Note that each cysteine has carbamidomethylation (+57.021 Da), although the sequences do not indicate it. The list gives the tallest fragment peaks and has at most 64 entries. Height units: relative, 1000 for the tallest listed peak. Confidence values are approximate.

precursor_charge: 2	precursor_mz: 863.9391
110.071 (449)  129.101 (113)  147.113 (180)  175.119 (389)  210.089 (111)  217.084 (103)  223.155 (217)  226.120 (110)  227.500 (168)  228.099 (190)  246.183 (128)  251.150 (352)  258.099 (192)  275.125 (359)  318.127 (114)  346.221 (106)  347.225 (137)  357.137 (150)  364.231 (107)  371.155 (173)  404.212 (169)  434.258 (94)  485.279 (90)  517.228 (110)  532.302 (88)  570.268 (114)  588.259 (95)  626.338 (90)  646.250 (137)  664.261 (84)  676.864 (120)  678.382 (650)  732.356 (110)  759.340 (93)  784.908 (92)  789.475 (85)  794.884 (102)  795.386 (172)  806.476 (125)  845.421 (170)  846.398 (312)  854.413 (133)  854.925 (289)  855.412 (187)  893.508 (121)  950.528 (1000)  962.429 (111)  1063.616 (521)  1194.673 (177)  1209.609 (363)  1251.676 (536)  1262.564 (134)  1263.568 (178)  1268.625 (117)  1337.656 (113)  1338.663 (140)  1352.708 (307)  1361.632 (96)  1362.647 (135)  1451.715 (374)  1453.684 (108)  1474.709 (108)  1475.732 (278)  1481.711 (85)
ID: GTSETGMIGSKPFSTVK [confident]
Chemical formula: C74H123N19O26S
Explained intensity: 49%
Cleavages seen: 13 of 16
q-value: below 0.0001
From protein: Pleckstrin homology domain containing A5 (PLEKHA5, A0A3Q1MKS3)
Residues: 700-716
Protein's organism: Bos taurus
Observed mass: 1725.864 Da
Annotated peaks: y9 (950.53) | y6 (678.38) | y12 (1251.68) | y10 (1063.62) | y13 (1352.71) | precursor-H2O²⁺ (854.93) | b3-H2O (228.10) | precursor-NH3²⁺ (855.41) | y1 (147.11) | y11 (1194.67) | b4-H2O (357.14) | y3 (347.23) | b7-H2O (646.25) | b14-H2O (1362.65) | y2 (246.18) | y7 (806.48) | y8 (893.51) | y13²⁺ (676.86) | internal-TSE (318.13) | y1-H2O (129.10) | b15-H2O²⁺ (732.36) | internal-SE (217.08) | y4 (434.26) | b8-H2O (759.34) | y15²⁺ (784.91) | y12²⁺ (626.34) | y10²⁺ (532.30) | b15 (1481.71) | b7 (664.26)

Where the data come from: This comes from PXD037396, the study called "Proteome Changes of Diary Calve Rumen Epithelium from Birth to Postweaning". Sample origin: Bos taurus. Recorded for this sample: strain: Holstein; material: rumen epithelium. For digestion, trypsin was used. MS instrument: Q Exactive HF | fragmentation: HCD.